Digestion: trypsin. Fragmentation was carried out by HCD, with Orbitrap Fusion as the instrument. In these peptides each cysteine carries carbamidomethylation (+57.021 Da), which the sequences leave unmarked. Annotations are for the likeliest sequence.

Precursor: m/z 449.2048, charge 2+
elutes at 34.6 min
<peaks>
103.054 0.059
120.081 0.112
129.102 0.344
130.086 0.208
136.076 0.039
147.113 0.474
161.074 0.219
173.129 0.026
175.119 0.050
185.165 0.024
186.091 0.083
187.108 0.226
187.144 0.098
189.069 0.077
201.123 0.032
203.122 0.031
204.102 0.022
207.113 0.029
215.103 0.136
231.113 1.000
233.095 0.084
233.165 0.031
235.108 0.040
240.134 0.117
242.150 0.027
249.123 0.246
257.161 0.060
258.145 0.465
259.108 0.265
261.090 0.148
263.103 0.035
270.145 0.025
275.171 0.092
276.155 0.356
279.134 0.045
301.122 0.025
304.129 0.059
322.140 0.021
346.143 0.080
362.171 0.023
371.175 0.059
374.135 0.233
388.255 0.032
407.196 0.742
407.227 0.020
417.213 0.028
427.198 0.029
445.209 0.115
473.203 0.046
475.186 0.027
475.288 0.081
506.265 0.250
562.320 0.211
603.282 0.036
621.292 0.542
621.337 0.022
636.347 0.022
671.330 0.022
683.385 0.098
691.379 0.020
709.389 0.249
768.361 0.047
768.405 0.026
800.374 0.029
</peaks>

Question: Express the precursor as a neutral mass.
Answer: 896.395 Da [(m/z − 1.00728) × 2].

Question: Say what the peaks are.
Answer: 120.081 -> Imm-F, 129.102 -> y1-H2O, 130.086 -> y1-NH3, 147.113 -> y1, 187.108 -> internal DV-CO, 215.103 -> internal DV, 233.095 -> internal ME-CO, 235.108 -> internal FD-CO, 249.123 -> a2, 258.145 -> y2-H2O, 259.108 -> b2-H2O, 261.090 -> internal ME, 263.103 -> internal FD, 276.155 -> y2, 346.143 -> internal DVM, 362.171 -> internal FDV, 374.135 -> b3-H2O, 407.196 -> y3, 473.203 -> b4-H2O, 475.186 -> internal DVME, 506.265 -> y4, 603.282 -> y5-H2O, 621.292 -> y5, 768.361 -> y6

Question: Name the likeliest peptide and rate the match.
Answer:
- EFDVMEK (99%)

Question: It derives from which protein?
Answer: Proline--tRNA ligase (proS, A0A2D3WF76, Sulfurospirillum cavolei), residues 173 to 179 (shared; other genes: 1).

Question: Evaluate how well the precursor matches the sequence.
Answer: Calc. m/z 449.2048, error +0.1 ppm.